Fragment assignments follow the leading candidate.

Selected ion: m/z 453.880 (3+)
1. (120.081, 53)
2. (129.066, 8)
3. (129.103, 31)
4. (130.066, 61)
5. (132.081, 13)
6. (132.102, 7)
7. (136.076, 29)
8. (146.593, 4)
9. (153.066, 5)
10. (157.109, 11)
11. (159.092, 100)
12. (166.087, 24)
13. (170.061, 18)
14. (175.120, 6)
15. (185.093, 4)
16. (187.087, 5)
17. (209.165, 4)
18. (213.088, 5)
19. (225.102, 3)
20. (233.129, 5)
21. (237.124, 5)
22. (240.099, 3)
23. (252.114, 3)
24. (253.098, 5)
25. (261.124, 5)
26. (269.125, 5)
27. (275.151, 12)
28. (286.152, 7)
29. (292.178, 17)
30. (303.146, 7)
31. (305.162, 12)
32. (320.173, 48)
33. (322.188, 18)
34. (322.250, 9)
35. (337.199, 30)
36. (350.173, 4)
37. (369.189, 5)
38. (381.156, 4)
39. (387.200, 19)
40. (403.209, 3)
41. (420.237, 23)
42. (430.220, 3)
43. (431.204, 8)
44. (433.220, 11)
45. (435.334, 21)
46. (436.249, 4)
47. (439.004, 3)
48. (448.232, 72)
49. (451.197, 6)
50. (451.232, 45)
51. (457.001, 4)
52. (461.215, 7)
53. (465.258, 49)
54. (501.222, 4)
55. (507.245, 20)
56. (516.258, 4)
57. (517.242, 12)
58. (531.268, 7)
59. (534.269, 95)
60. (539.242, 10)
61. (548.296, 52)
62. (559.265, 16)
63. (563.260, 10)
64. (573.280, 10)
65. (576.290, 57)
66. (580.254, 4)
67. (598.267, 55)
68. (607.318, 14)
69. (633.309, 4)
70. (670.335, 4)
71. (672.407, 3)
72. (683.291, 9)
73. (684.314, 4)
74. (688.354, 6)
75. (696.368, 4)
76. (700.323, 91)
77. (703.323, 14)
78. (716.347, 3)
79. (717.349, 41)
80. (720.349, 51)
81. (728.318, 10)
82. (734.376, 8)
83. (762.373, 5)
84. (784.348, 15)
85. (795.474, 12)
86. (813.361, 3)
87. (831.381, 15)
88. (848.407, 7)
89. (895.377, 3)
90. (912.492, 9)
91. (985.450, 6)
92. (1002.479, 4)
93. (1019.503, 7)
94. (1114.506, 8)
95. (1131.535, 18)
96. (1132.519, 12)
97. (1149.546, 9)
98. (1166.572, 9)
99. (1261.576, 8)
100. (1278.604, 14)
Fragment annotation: F immonium (120.081), Y immonium (136.076), W immonium (159.092), y1 (166.087), a2 (292.178), b2-NH3 (303.146), y2-NH3 (305.162), b2 (320.173), y2 (322.188), a3 (420.237), b3-H2O (430.220), b3-NH3 (431.204), y3-H2O (433.220), b3 (448.232), y3 (451.232), y4-CH4SO (534.269), a4 (548.296), b4-NH3 (559.265), b4 (576.290), y4-H2O (580.254), y4 (598.267), y5-CH4SO (720.349), a5 (734.376), b5 (762.373), y5 (784.348), y6-CH4SO (848.407), y6-NH3 (895.377)
Putative peptide: RYQQWM[+15.9949]ERF - 99%
Modifications: oxidation on M6 | Intensity explained: 50% | Bonds covered: 7 of 8 | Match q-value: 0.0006 | Protein match: Zinc phosphodiesterase ELAC protein 2 (ELAC2, Q9BQ52) | Organism: Homo sapiens | Precursor neutral mass: 1358.618 Da | Order taken from the database: R1-Y2

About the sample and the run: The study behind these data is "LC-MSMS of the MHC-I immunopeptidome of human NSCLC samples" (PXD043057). Origin (species): Homo sapiens. Recorded for this sample: material: lung tumor tissue; clinical group: non-small cell lung carcinoma; extract: MHC class I immunoprecipitation (W6/32), eluted peptides. The experiment did not involve protease digestion of the sample. MS used: orbitrap.